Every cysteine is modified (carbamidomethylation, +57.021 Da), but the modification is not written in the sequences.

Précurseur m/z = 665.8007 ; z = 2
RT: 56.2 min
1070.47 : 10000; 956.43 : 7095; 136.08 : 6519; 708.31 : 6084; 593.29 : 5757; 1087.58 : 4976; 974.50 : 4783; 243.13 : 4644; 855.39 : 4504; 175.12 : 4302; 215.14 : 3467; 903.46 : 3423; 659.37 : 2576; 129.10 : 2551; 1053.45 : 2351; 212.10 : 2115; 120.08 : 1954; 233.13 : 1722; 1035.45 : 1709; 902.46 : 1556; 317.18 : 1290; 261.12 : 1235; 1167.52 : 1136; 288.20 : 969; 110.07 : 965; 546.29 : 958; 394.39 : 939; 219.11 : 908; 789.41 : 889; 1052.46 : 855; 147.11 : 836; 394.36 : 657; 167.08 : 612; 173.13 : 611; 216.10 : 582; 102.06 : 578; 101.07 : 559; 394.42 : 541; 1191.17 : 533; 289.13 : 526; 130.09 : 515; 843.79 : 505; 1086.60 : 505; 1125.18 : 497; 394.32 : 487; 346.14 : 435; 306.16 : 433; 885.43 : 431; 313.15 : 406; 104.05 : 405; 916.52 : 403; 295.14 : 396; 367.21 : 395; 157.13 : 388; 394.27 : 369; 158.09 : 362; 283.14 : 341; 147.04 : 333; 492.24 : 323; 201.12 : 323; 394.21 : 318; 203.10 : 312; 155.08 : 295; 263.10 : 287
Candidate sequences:
1) YPNTFDTWMR (0.99)
Precursor error: +4.2 ppm | Share of listed intensity explained: 55% | Source protein: Putative alpha-glucosidase (A0A3Q0KD49) | Protein positions: 212-221 | Species: Schistosoma mansoni | Measured neutral mass: 1329.587 Da
Peak labels:
- y1 +R, 175.12
- y2 +M, 306.16
- y3 +W, 492.24
- y4 +T, 593.29
- y5 +D, 708.31
- y6 +F, 855.39
- y7 +T, 956.43
- y8 +N, 1070.47
- y9 +P, 1167.52
- b2 +YP, 261.12
- y1-17, 158.09
- y2-17, 289.13
- y8-18, 1052.46
- y8-17, 1053.45
- a2, 233.13
- internal PN, 212.10
- internal NT, 216.10
- internal FD, 263.10
- internal PNT-18, 295.14
- internal PNT, 313.15
- immonium M, 104.05
- immonium F, 120.08
- immonium Y, 136.08

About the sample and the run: The sample material stems from Schistosoma mansoni. The study maps the proteins of the esophagus and gut of adult Schistosoma mansoni to find vaccine candidates targeted by protective immunity. Dissected esophageal fragments and male heads were compared by shotgun proteomics with the posterior third of the male body, used as a reference proteome for relative quantification. The sample: material: esophageal fragment; time: adult, 45 days after mouse infection. The digesting enzyme was trypsin.